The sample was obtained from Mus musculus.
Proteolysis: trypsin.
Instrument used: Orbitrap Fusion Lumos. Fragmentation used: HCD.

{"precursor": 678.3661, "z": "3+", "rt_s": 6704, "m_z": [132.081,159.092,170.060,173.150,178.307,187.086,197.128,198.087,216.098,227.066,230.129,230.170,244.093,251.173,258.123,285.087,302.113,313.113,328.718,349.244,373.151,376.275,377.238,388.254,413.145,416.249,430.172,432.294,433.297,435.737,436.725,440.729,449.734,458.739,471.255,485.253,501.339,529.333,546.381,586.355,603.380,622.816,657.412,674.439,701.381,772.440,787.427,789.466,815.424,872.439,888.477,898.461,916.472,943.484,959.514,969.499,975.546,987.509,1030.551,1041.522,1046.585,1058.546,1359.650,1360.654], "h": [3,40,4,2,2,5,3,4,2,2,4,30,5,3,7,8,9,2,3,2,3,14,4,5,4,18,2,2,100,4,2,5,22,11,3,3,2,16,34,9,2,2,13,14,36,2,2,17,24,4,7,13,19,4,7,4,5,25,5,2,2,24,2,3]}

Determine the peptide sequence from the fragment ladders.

Precursor (3+) at m/z 678.3661: neutral mass 2032.076 Da.

y series from the C-terminal end, starting value H2O + H+ (19.018):
y1 376.275: +357.257 = K(+229.16)
y2 433.297: +57.022 = G
y3 546.381: +113.084 = L/I
y4 674.439: +128.058 = Q
y5 789.466: +115.027 = D
y6 975.546: +186.080 = W
y7 1046.585: +71.039 = A
Step from the final y ion to the whole peptide (MH+): 986.50 = residues left unassigned

Stepping through the b ions from the N-terminus, beginning from a proton (1.007):
b1 416.249: +415.242 = W with the terminal +229.16
b2 529.333: +113.084 = L/I
b3 586.355: +57.022 = G
b4 701.381: +115.026 = D
b5 815.424: +114.043 = N
b6 916.472: +101.048 = T
b7 987.509: +71.037 = A
b8 1058.546: +71.037 = A
b10 1359.650: +301.104 = perhaps D + W (order unknown)

Peptide: [+229.1629]-WLGDNTAAWDQLGK[+229.1629] | calculated mass: 2032.078 Da. These steps cannot tell L from I.

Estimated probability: 0.99
Annotation: y1 (376.275) | y2 (433.297) | y3 (546.381) | y4 (674.439) | y5 (789.466) | y6 (975.546) | y7 (1046.585) | b1 (416.249) | b2 (529.333) | b3 (586.355) | b4 (701.381) | b5 (815.424) | b6 (916.472) | b7 (987.509) | b8 (1058.546) | b10 (1359.650) | y4-NH3 (657.412) | y5-NH3 (772.440) | b6-H2O (898.461) | b7-H2O (969.499) | b8-NH3 (1041.522) | a1 (388.254) | a2 (501.339) | a5 (787.427) | a6 (888.477) | a7 (959.514) | a8 (1030.551) | NT-H2O internal (198.087) | NT internal (216.098) | AW-CO internal (230.129) | DQ internal (244.093) | AW internal (258.123) | WD internal (302.113) | AWD internal (373.151) | WDQ internal (430.172) | imm W (159.092) | intact tag (230.170)